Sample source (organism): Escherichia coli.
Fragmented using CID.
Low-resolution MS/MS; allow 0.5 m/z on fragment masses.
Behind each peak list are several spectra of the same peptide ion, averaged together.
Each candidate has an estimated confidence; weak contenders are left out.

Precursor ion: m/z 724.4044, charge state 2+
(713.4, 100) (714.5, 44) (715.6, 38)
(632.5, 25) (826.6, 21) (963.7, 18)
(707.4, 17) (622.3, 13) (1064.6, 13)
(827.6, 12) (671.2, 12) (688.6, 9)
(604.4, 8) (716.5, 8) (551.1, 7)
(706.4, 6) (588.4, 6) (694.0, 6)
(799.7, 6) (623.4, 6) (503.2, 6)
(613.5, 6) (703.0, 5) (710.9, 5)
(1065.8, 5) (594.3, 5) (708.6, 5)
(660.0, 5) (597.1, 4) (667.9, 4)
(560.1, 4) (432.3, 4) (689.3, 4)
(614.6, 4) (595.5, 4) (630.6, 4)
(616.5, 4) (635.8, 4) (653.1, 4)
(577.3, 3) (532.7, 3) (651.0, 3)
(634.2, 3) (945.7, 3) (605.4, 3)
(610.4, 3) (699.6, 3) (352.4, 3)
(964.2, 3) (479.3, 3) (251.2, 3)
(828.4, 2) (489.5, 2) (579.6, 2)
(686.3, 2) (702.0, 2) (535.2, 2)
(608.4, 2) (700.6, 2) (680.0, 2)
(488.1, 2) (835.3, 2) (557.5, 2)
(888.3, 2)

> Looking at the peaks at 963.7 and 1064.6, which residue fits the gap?
The spacing of 100.9 matches threonine (T), whose residue mass is 101.0.

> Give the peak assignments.
432.3  y4
503.2  y5
594.3  a6
604.4  b6-H2O
616.5  y6
622.3  b6
623.4  b6 M+1
632.5  y12^2
707.4  a7
713.4  y7
714.5  y7 M+1
826.6  y8
827.6  y8 M+1
963.7  y9
1064.6  y10

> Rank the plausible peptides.
LAAQTHIPLAAGER (secure)

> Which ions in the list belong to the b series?
b6.

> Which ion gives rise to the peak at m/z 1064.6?
m/z 1064.6 is assigned as y10, that is, the last 10 residues (THIPLAAGER), charge 1+.

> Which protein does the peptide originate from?
D-galactonate dehydratase (dgoD, Q6BF17), residues 223 to 236.